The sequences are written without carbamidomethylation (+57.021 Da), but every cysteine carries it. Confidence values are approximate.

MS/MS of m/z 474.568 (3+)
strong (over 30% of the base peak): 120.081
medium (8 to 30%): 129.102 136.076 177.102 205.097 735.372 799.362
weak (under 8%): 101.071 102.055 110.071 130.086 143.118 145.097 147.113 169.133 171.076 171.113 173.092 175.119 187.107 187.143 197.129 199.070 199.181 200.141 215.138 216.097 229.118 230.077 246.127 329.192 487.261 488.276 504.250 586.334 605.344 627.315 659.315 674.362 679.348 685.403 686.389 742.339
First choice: NDCPHIVVGTPGR
ID confidence: fairly high
Cleavages seen: 6 of 12
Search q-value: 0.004
Neutral mass: 1420.682 Da
Peak identities: 175.119 = y1, 329.192 = y3, 487.261 = y5, 586.334 = y6, 685.403 = y7, 230.077 = b2, 110.071 = imm(H)

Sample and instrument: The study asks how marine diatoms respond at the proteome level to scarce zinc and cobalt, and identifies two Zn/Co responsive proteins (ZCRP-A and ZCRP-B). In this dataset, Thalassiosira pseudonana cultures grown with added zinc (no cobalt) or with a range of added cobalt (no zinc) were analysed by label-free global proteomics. Sample details: organism: Thalassiosira pseudonana; strain: CCMP1335; material: whole cells; treatment: zinc added (no cobalt); time: log phase; medium: EDTA-buffered trace metal seawater medium. Digestion of the proteins employed trypsin. Measurements were performed with Q Exactive as the instrument.